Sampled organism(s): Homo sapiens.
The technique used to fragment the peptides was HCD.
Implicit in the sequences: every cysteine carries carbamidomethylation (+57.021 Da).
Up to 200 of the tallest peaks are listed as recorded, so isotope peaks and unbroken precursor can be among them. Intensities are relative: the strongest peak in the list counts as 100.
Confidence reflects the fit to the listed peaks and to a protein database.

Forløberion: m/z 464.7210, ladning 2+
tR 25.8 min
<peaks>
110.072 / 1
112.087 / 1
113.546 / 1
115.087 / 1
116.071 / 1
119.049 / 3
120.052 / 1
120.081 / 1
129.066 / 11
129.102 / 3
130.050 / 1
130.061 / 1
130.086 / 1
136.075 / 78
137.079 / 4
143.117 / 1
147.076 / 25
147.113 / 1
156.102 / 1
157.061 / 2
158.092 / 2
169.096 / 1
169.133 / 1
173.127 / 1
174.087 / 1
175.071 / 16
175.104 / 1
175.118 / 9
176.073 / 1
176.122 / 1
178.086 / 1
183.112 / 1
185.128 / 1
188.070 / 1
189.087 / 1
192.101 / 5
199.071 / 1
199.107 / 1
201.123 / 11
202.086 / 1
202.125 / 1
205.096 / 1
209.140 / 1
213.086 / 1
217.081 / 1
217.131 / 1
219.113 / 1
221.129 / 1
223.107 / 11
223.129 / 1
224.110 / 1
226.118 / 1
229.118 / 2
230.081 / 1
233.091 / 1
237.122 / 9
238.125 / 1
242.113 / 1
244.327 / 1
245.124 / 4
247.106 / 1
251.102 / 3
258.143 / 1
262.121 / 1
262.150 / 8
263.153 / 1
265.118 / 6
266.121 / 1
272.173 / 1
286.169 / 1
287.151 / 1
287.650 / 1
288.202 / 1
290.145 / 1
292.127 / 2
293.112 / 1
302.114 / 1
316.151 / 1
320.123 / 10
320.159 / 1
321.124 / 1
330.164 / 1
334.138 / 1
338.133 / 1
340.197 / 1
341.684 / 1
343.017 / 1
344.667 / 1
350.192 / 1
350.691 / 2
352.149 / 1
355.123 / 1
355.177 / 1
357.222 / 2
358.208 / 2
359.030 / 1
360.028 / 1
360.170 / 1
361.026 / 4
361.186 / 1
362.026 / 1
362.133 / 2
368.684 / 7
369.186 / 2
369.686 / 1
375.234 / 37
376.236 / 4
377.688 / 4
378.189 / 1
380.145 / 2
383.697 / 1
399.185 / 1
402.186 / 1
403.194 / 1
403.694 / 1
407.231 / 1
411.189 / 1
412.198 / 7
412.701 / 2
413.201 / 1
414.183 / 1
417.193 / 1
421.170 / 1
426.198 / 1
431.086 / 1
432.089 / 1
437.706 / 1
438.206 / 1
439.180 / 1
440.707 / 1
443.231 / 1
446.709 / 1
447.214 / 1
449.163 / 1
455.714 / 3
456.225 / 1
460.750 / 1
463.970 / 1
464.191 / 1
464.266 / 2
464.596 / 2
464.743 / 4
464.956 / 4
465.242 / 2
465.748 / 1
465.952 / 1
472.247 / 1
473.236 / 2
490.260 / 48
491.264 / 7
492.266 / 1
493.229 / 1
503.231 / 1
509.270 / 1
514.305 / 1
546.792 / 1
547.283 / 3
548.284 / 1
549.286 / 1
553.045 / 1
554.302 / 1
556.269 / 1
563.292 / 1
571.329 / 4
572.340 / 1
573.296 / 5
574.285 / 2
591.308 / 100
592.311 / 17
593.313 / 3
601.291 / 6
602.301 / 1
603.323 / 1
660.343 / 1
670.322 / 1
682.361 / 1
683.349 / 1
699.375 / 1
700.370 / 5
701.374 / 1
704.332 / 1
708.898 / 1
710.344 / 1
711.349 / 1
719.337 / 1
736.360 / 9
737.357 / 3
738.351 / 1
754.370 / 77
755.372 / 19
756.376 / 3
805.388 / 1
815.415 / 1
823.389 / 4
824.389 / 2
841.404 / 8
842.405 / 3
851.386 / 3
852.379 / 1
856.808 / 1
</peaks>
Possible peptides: {"SSYTDLSR": "high, 99%"}
Monoisotopic mass: 927.4298 Da; Precursor error: -2.5 ppm; Matched intensity: 84%; Bond coverage: 7 of 7; Source protein: Peroxisome proliferator-activated receptor delta (PPARD, Q03181); Residues: 40-47; Residues the ladder does not order: none
Identified fragments: y5+ at 591.308, immonium Y at 136.075, y6+ at 754.370, y4+ at 490.260, y3+ at 375.234, a2+ at 147.076, y6+ 13C at 755.372, y5+ 13C at 592.311, b2+ at 175.071, LS internal at 201.123, SY-CO internal at 223.107, b3-H2O+ at 320.123, y1+ at 175.118, y6-H2O+ at 736.360, y4-NH3++ at 237.122, y7+ at 841.404, y2+ at 262.150, y6-H2O++ at 368.684, y4+ 13C at 491.264, y7-H2O++ at 412.198, YT internal at 265.118, y5-H2O+ at 573.296, y3+ 13C at 376.236, immonium Y 13C at 137.079, y6++ at 377.688, y2-NH3+ at 245.124, y7-H2O+ at 823.389, p-H2O++ at 455.714, y6-H2O+ 13C at 737.357, y6+ 13C2 at 756.376, SY internal at 251.102, y7+ 13C at 842.405, y5+ 13C2 at 593.313, y7-H2O++ 13C at 412.701, YTD internal at 380.145, DL internal at 229.118, y1-NH3+ at 158.092, y5-NH3+ at 574.285, y3-H2O+ at 357.222, b2-H2O+ at 157.061, y6-H2O++ 13C at 369.186, YTD-H2O internal at 362.133, y4-NH3+ at 473.236, y7-H2O+ 13C at 824.389, y3-NH3+ at 358.208, YT-H2O internal at 247.106, TD internal at 217.081, b3+ at 338.133, y6++ 13C at 378.189, b4+ at 439.180, LS-H2O internal at 183.112, SY-CO internal 13C at 224.110, b3-H2O+ 13C at 321.124, SYT-H2O internal at 334.138, y4+ 13C2 at 492.266, TDLS internal at 417.193, b4-H2O+ at 421.170, SY-H2O internal at 233.091, LS internal 13C at 202.125, SYT internal at 352.149, b2+ 13C at 176.073, a4+ at 411.189, TD-H2O internal at 199.071, y2+ 13C at 263.153, immonium R-NH3 at 112.087, TDL internal at 330.164, y5-H2O++ at 287.151, y6-H2O++ 13C2 at 369.686, LS-CO internal at 173.127, YTDL internal at 493.229, y4-H2O+ at 472.247, TD-CO internal at 189.087, y7-H2O++ 13C2 at 413.201, YT internal 13C at 266.121, y1+ 13C at 176.122, DLS internal at 316.151